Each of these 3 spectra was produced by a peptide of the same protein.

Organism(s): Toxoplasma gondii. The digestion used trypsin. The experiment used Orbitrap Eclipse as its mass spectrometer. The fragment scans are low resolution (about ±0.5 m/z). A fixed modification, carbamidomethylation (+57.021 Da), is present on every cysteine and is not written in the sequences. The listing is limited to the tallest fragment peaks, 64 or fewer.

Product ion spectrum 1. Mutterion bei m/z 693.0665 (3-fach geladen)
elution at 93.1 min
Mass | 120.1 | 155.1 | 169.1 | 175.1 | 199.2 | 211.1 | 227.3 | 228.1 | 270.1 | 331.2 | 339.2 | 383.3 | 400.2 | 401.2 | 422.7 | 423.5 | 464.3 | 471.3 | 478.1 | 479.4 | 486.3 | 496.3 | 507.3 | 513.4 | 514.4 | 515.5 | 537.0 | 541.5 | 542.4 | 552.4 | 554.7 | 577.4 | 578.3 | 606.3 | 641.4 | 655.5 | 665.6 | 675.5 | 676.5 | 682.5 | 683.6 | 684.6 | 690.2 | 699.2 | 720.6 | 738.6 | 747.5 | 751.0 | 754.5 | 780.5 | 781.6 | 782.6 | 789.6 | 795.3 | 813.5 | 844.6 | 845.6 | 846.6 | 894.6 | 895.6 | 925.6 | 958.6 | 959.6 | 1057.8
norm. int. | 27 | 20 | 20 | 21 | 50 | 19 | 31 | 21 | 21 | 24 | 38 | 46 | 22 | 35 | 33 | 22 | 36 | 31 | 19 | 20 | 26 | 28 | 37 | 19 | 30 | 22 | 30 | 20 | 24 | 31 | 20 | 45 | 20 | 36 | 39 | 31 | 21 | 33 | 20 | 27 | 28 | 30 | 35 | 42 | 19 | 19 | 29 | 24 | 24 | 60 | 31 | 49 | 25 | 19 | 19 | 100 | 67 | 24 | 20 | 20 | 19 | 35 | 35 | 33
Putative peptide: LLSSLPAPLQVNPGLLAAM(+15.99)R
Chance of being right: 99%
What each peak is: 844.6 y8 | 845.6 y8+i | 199.2 a2 | 782.6 y15^2 | 383.3 b4-H2O | 577.4 y5 | 464.3 y4 | 401.2 b4 | 958.6 y9 | 1057.8 y10 | 227.3 b2 | 514.4 b5 | 747.5 y7 | 496.3 b5-H2O | 682.5 b7 | 486.3 a5 | 751.0 b15^2 | 175.1 y1 | 578.3 y5+i

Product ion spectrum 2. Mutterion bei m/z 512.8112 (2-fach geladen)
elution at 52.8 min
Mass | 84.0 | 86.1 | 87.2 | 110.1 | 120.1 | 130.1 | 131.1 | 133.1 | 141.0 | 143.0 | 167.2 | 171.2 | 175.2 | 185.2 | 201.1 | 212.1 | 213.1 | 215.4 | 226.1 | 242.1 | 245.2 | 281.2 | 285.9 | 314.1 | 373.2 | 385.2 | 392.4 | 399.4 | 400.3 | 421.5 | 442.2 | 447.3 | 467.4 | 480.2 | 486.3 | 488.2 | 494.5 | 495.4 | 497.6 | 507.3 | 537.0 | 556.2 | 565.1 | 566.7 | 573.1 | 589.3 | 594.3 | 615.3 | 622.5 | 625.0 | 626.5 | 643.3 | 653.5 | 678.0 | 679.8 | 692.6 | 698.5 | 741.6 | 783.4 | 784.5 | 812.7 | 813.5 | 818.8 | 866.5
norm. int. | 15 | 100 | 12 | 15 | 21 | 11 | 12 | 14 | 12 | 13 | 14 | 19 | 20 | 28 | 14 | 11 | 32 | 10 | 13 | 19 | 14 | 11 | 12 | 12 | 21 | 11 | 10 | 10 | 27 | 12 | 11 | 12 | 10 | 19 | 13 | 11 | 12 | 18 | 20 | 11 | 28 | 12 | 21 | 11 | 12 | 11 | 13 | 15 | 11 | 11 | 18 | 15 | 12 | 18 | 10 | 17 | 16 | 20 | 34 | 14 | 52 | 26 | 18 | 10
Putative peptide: LVADILPQR
Chance of being right: 95%
What each peak is: 812.7 y7 | 213.1 b2 | 400.3 y3 | 813.5 y7+i | 175.2 y1 | 741.6 y6 | 626.5 y5 | 399.4 b4

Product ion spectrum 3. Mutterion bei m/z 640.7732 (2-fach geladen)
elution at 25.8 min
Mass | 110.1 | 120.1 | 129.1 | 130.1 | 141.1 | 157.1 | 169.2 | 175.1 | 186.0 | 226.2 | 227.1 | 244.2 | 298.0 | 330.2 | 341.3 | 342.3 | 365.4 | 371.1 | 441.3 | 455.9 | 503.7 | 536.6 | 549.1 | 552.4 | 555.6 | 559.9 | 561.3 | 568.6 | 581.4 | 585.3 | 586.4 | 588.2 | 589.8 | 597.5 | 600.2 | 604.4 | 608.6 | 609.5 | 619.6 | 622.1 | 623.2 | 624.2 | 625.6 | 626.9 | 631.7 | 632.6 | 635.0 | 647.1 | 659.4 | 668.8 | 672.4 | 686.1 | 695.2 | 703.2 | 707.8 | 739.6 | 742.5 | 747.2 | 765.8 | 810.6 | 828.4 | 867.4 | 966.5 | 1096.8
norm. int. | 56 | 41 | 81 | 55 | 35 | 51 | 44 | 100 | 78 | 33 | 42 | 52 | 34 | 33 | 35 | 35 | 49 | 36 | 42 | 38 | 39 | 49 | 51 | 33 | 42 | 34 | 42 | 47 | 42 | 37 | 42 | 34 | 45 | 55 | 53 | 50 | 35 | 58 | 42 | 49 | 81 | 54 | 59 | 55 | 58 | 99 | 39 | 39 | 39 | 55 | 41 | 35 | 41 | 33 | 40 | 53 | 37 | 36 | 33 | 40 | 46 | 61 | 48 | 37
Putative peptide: GQEVGDDEFER
Chance of being right: 99%
What each peak is: 175.1 y1 | 186.0 b2 | 867.4 y7 | 631.7 prec-H2O^2 | 157.1 y1-H2O | 966.5 y8 | 586.4 b6 | 120.1 F immonium | 695.2 y5

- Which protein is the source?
  PLU-1 family protein (TGME49_253750, S8F7G4).